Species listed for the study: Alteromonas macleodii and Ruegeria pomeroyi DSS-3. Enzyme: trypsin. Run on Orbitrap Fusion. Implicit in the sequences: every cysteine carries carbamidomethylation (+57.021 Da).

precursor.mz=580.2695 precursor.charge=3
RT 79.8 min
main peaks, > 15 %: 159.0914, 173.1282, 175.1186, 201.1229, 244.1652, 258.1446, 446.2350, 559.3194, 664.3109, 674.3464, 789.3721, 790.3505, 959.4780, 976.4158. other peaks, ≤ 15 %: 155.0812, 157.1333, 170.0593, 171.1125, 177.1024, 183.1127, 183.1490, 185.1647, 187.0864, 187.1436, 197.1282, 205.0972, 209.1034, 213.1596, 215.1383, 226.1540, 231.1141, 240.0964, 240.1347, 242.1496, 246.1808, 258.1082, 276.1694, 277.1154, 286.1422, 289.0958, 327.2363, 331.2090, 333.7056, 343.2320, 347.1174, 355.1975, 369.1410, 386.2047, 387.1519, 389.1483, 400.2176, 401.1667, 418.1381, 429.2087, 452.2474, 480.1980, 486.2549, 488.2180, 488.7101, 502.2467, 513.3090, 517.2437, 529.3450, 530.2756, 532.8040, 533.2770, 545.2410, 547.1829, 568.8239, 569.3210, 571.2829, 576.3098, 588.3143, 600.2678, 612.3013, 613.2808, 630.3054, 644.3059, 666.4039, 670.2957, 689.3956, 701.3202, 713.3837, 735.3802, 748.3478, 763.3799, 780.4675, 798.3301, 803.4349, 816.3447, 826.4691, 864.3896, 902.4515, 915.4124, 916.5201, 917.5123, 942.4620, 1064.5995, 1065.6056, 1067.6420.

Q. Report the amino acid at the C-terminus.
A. It is lysine (K).

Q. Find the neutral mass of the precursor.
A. 1737.787 Da, where the mass equals 3 times (m/z − 1.00728).

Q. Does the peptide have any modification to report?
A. No reportable modification.

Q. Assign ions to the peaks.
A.
- y2, 244.1652
- y4, 502.2467
- y5, 630.3054
- y6, 790.3505
- y7, 976.4158
- y7^2, 488.7101
- b2, 276.1694
- b5, 533.2770
- b6, 664.3109
- b7, 763.3799
- y2-18, 226.1540
- y3-18, 355.1975
- y5-18, 612.3013
- y5-17, 613.2808
- y7-17^2, 480.1980
- a7, 735.3802
- GAE-18 internal, 240.0964
- GAE internal, 258.1082
- QEE-18 internal, 369.1410
- KGAE internal, 386.2047
- QEE internal, 387.1519
- GAEM internal, 389.1483
- CQE internal, 418.1381
- CQEE internal, 547.1829
- imm. W, 159.0914

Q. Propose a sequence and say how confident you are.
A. FKGAEMVWCQEEPK 99%

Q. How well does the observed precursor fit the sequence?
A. Since the calculated m/z is 580.2691, the error works out to +0.7 ppm.

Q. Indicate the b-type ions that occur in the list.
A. b2, b5, b6 and b7.

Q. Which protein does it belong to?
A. 2-oxoglutarate dehydrogenase E1 component (sucA, Q5LXC7, Ruegeria pomeroyi), residues 910 to 923.